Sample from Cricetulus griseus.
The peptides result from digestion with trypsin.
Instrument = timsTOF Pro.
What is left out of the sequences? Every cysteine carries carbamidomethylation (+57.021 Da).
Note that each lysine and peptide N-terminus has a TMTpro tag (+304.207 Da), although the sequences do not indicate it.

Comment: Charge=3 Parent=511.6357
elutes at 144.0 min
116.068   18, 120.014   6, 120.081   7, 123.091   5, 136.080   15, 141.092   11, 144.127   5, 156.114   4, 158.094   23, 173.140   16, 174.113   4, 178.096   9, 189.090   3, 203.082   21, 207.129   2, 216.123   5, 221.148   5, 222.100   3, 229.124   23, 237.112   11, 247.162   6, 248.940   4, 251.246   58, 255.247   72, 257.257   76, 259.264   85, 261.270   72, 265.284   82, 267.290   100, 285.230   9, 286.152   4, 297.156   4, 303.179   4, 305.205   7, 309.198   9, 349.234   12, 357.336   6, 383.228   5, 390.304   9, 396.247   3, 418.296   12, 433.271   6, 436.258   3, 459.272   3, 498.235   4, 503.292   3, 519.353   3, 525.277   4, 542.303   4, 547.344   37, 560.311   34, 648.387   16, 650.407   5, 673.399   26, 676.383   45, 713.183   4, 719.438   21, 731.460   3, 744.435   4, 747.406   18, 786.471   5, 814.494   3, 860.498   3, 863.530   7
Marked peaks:
y3: 303.18
y5: 503.29
y6: 560.31
y7: 673.40
y8: 786.47
b1: 418.30
b2: 547.34
b3: 676.38
b4: 747.41
b5: 860.50
y1-NH3: 158.09
y3-NH3: 286.15
y6-H2O: 542.30
a1: 390.30
a2: 519.35
a3: 648.39
Best hit: LEEAILGSIGAR
Est. probability: 0.99
Modifications: only the fixed ones; Formula: C61[13C]7H118N16[15N]2O21; Share of listed intensity explained: 22%; Bonds covered: 8 of 11; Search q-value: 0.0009; Source protein: Dedicator of cytokinesis 7 (Dock7, A0A8C2MF64); Taxon: Cricetulus griseus; Precursor neutral mass: 1531.885 Da; Order not fixed by the main ion series: S8-I9, G10-R12